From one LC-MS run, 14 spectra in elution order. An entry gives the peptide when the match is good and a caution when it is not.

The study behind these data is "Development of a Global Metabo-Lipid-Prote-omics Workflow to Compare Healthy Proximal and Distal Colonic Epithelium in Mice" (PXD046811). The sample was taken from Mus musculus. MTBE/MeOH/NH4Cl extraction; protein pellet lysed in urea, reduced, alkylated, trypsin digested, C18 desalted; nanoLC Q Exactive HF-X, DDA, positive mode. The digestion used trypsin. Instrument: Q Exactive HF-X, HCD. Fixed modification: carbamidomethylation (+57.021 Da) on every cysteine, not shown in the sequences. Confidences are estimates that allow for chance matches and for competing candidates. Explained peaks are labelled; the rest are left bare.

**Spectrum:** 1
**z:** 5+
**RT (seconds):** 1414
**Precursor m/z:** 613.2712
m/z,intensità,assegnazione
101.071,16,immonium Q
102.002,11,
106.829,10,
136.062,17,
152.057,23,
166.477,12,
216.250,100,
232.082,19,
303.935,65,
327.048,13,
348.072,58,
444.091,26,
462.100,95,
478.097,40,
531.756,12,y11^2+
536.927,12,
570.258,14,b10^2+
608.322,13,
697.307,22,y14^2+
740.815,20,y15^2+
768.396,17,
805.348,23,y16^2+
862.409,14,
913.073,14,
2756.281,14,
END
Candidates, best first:
1. TEKHQSEQGNQGQESDSEAEGEDKAAGSK at M+1 60%
2. something else 40%

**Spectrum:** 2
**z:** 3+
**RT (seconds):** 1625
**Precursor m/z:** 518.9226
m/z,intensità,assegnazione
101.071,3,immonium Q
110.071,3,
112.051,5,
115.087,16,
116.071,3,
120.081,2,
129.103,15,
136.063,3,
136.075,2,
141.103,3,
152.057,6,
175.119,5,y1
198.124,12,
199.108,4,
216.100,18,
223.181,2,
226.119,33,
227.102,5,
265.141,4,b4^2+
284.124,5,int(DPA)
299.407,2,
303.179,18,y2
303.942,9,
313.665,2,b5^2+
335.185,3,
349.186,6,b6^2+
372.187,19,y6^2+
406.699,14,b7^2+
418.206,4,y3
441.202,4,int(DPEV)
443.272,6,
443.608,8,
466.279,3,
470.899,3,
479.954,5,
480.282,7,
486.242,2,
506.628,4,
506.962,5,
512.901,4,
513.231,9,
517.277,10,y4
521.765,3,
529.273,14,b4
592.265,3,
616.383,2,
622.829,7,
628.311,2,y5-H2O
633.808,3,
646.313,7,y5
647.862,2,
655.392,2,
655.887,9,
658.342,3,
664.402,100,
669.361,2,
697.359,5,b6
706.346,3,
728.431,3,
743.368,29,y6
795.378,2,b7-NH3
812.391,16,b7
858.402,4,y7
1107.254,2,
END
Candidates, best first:
1. RKEDPADPEVN[Deamidated]QR 98%
Error: +1.7 ppm
Bond coverage: 9 of 12
Organism: Mus musculus

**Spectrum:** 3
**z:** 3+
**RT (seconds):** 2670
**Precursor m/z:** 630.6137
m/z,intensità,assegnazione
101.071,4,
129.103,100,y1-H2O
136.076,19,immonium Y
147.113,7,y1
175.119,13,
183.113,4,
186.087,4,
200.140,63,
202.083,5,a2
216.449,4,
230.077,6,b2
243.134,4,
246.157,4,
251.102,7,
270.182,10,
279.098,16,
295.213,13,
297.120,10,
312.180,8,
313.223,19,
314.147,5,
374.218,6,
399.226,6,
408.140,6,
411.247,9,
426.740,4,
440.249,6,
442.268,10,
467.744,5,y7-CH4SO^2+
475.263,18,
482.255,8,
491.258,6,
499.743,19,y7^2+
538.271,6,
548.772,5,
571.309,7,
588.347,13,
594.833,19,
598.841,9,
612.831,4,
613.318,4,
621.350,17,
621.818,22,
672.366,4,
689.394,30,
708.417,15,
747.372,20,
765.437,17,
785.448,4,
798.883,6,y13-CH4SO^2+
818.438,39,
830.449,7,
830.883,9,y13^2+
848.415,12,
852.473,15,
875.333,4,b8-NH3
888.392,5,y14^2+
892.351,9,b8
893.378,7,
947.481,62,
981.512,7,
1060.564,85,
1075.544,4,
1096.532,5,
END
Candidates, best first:
1. NDGNYRGDPNW[Dioxidation]FM[Oxidation]KK 35%
2. something else 65%

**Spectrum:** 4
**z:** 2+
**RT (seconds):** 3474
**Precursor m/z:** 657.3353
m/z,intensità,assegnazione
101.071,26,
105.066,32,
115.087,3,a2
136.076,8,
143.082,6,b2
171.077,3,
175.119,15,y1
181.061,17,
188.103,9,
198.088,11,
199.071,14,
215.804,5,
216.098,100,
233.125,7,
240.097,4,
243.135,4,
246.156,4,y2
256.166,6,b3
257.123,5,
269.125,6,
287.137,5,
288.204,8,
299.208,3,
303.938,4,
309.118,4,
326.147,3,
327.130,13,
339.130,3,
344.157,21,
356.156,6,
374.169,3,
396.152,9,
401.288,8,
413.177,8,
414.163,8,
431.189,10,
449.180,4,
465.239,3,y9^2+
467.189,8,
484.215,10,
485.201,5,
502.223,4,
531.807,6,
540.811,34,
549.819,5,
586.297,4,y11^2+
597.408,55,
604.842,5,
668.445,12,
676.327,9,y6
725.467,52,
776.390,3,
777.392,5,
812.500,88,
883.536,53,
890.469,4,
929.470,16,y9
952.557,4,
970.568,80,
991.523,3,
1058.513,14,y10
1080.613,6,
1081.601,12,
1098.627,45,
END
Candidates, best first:
1. AALEGT[Dehydrated]LAETEAR 30%
2. something else 70%

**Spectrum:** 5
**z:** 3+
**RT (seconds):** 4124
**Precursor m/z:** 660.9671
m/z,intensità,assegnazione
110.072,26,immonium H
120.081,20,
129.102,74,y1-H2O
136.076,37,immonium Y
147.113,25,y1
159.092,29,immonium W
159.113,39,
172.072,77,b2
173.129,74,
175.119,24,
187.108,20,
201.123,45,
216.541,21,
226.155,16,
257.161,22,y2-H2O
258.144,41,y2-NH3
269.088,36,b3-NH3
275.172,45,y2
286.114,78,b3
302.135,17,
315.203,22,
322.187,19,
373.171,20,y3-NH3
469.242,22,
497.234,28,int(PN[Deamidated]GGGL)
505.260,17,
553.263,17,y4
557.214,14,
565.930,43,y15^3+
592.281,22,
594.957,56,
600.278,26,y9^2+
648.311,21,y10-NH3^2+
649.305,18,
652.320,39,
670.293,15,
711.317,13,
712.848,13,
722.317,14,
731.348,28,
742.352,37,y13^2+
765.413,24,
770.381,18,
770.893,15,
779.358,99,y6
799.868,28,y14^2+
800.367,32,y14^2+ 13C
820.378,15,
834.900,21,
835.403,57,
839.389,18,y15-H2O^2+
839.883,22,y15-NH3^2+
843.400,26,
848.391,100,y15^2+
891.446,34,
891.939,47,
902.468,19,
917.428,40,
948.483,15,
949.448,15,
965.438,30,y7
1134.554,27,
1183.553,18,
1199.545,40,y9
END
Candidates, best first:
1. NGNPN[Deamidated]GGGLPHWPEYDQK 99%
Error: +1.6 ppm
Bond coverage: 10 of 17
Organism: Mus musculus

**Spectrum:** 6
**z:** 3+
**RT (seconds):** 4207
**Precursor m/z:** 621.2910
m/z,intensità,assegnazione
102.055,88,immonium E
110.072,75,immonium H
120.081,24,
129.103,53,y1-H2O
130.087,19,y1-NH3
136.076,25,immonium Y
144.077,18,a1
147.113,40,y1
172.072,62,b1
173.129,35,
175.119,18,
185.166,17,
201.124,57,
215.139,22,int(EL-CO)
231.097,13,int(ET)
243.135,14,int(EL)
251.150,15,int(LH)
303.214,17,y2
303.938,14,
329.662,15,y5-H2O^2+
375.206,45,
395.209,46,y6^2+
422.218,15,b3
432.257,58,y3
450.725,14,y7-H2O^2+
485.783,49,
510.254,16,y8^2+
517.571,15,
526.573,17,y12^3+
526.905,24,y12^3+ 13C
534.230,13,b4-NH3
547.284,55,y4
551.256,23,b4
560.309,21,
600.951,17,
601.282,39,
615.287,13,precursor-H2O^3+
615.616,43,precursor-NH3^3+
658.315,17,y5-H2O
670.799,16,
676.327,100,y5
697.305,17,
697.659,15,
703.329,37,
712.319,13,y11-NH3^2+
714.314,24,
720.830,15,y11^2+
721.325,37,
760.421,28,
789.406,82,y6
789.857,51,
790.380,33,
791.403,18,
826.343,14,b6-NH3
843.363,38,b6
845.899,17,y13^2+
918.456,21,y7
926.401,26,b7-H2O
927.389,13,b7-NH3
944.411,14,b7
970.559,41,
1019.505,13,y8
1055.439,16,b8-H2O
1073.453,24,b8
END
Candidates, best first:
1. [Carbamyl]-QLHEYETELEDERK 90%
Error: +1.2 ppm
Bond coverage: 12 of 13
Organism: Mus musculus

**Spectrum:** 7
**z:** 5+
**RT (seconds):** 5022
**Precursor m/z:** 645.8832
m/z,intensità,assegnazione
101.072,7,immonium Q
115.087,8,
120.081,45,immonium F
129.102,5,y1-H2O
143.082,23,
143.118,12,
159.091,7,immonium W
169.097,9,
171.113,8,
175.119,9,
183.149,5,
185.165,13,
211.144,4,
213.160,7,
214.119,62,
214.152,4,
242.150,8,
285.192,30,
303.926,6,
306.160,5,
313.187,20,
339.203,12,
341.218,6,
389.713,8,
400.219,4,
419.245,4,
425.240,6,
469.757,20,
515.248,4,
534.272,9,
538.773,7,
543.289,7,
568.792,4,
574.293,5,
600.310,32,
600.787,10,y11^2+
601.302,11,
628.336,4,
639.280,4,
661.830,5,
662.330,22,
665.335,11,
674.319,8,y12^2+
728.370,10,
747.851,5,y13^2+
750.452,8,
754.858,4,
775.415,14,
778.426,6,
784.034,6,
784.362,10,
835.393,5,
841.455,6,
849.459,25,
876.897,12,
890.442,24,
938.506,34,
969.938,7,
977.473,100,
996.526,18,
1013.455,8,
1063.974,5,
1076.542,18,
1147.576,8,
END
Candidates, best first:
1. TWHPEHFFCAQCGAFFGPEGFHEKDGK at M+2 30%
2. TWHPEHFFCAQ[Deamidated]CGAFFGPEGFHEKDGK at M+1 25%
3. something else 45%
A deamidated peptide is hard to tell from a heavier isotope of the unmodified one.

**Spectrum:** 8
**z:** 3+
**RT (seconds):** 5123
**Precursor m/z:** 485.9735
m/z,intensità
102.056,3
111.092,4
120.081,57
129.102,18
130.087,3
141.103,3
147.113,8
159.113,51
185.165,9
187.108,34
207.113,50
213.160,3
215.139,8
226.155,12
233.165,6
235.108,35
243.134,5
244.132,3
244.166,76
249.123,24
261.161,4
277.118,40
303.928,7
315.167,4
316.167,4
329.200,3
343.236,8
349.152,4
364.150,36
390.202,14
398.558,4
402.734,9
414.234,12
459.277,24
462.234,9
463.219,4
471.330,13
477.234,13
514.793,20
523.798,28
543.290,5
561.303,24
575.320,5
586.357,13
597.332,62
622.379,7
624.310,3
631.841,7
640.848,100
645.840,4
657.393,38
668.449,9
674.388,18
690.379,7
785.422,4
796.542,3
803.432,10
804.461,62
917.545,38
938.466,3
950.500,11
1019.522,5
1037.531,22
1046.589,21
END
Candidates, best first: unknown

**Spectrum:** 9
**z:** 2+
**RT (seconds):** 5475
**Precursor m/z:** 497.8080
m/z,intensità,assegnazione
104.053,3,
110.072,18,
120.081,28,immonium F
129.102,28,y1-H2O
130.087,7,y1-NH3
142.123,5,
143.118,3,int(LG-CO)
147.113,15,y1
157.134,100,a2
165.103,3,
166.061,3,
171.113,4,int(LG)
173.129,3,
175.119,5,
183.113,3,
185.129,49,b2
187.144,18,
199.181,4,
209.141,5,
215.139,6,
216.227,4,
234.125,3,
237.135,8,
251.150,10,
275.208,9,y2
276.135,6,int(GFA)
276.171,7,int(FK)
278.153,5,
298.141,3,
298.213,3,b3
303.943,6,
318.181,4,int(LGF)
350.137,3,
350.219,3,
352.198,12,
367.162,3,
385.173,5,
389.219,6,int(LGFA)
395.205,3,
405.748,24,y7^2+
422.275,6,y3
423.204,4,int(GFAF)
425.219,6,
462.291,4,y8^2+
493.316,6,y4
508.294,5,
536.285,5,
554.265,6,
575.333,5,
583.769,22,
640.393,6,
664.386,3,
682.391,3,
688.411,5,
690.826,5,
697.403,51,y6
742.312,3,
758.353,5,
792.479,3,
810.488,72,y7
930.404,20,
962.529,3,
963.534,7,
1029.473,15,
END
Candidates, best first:
1. AILGFAFKK 99%
Error: +0.3 ppm
Bond coverage: 7 of 8
Organism: Mus musculus
Peptide ends: one end was not made by the enzyme

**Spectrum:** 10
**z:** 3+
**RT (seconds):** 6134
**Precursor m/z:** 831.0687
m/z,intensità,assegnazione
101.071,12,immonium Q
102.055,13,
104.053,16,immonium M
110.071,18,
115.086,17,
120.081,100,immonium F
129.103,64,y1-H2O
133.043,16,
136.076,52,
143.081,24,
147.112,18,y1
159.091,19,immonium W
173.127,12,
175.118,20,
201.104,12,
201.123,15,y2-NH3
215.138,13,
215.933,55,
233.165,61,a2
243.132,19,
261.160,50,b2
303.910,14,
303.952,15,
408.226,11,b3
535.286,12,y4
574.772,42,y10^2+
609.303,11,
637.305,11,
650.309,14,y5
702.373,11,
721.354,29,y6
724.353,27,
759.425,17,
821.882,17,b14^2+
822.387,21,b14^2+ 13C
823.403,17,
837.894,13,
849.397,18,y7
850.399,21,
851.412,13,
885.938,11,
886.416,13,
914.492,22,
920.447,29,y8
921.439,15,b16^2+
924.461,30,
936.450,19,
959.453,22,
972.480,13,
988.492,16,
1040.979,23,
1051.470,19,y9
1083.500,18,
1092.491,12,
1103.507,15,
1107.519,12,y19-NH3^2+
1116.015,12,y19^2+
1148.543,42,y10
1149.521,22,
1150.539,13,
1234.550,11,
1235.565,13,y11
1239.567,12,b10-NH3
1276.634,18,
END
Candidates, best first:
1. FLFVDKNFMNSPMAQADW[Dioxidation]VAK 85%
2. something else 15%
Error: +5.2 ppm
Bond coverage: 11 of 20
Organism: Mus musculus

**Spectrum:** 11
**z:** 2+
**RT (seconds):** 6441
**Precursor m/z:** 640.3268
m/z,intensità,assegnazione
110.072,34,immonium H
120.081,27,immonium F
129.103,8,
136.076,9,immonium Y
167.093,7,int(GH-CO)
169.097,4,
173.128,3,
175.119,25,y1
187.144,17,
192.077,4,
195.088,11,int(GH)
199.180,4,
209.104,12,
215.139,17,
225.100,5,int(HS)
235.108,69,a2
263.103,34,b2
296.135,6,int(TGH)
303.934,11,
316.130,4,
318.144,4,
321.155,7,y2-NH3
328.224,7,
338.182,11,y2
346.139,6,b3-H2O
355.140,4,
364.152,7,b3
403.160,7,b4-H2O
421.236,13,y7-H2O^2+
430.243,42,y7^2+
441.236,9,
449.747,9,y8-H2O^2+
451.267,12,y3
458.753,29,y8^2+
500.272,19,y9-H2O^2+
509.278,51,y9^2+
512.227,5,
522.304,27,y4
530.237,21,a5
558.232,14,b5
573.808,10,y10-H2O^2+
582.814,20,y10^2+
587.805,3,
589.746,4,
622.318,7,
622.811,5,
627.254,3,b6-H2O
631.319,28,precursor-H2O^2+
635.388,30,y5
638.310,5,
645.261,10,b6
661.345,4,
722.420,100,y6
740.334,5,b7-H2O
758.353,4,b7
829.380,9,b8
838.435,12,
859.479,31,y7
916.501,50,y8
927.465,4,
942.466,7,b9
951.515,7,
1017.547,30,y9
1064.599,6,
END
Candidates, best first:
1. DFTGHSLALYR 99%
Error: +2.6 ppm
Bond coverage: 10 of 10
Organism: Mus musculus
Peptide ends: one end was not made by the enzyme

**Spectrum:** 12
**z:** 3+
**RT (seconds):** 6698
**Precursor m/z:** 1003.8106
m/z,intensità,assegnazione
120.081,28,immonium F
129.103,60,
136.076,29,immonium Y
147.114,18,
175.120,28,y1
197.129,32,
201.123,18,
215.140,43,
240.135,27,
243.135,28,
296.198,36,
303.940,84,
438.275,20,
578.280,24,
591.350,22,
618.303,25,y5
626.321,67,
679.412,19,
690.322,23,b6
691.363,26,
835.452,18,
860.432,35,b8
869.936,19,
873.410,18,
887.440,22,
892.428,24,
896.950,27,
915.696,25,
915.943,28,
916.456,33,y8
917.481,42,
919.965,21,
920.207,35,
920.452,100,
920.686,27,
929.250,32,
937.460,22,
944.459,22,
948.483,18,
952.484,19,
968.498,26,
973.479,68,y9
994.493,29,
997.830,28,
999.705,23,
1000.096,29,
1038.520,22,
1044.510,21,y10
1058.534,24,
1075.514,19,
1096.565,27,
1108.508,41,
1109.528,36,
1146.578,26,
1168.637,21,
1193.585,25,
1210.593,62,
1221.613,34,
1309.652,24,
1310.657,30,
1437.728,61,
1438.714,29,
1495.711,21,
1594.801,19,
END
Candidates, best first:
1. YMNPAIVAPDGFDIIDMTAGGQINSNQR at M+1 90%
Bond coverage: 7 of 27
Organism: Mus musculus

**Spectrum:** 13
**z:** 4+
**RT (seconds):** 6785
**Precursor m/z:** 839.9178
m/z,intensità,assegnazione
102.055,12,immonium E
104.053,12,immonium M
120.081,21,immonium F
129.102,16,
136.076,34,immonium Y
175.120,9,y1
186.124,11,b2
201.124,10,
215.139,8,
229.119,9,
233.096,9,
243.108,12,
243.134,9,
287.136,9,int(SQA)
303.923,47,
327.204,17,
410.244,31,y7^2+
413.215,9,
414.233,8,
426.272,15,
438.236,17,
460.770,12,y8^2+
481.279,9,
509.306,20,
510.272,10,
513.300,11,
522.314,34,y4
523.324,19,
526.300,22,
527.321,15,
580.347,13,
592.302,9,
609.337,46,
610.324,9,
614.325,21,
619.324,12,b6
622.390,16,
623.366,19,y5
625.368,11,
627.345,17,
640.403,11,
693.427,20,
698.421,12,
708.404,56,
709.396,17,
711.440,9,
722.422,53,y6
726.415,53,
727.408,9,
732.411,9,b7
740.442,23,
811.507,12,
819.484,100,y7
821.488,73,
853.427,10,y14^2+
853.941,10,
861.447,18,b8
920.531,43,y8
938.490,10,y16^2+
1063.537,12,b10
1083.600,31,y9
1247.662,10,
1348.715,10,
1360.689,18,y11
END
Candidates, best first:
1. GKSQAFLEMASEEAAVTMINYYTPVTPHLR at M+2 98%
Bond coverage: 15 of 29
Organism: Mus musculus

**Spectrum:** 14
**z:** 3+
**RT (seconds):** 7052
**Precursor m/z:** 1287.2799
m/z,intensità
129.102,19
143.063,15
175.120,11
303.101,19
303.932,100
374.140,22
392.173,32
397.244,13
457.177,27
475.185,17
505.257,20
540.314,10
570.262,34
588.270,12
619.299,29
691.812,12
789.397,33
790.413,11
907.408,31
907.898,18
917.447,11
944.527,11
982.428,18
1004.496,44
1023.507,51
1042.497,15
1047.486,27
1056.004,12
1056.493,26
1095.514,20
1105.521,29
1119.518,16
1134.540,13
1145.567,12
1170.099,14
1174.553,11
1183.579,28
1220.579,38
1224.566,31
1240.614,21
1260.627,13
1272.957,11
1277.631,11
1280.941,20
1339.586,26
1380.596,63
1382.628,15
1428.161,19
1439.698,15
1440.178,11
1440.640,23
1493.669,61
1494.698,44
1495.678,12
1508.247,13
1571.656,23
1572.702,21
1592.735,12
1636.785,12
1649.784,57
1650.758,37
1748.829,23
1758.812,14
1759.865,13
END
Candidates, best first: none found